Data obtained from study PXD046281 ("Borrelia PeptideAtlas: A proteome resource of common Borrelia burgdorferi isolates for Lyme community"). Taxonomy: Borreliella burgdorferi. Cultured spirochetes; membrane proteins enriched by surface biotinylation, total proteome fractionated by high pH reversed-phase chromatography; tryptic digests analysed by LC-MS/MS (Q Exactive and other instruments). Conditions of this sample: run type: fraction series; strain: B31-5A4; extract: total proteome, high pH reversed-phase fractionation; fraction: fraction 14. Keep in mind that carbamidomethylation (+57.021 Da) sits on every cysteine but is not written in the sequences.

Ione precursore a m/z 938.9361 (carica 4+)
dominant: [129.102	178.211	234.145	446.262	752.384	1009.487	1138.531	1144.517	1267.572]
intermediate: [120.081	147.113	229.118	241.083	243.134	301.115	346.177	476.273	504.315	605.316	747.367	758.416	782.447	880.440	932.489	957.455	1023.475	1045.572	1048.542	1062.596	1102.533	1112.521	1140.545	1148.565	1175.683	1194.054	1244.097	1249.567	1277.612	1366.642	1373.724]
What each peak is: nothing assigned
Top candidate: unidentified